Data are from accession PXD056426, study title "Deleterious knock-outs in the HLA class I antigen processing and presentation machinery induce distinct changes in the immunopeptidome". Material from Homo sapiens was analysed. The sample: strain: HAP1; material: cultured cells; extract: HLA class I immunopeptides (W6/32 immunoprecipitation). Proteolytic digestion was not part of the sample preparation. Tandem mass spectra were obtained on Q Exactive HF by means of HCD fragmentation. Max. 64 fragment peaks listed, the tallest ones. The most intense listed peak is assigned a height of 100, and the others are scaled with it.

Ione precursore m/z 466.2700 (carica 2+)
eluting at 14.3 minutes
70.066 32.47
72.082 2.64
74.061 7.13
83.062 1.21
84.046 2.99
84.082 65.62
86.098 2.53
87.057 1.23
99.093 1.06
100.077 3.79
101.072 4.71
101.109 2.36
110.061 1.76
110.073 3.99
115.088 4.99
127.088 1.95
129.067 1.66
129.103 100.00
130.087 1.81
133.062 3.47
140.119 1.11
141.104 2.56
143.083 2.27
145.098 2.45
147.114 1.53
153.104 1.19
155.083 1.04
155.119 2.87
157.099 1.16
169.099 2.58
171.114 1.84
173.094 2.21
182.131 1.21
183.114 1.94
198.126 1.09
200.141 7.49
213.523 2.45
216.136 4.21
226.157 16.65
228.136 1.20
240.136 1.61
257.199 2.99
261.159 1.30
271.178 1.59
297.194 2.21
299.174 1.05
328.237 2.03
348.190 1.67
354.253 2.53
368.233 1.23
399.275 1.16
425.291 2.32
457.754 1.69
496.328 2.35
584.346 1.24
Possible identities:
- KADGIVSKN (0.90)
Mods: none
Chemical formula: C39H70N12O14
Calculated monoisotopic mass: 930.5134 Da
Precursor error: +12.9 ppm
Explained intensity: 28%
Backbone bonds with an ion: 4 of 8
Source protein: Small ribosomal subunit protein eS21 (RPS21, P63220)
Location: 74-82
Species: Homo sapiens
Stretches of unproven order: K1-A2, D3-V6
Peak assignments: {"84.08": "K-NH3 immonium", "200.14": "b(2)", "133.06": "y(1)", "72.08": "V immonium", "86.10": "L/I immonium", "101.11": "a(1)", "183.11": "b(2)-NH3", "457.75": "precursor-NH3++", "348.19": "y(3)", "261.16": "y(2)", "584.35": "b(6)", "87.06": "N immonium", "182.13": "b(2)-H2O"}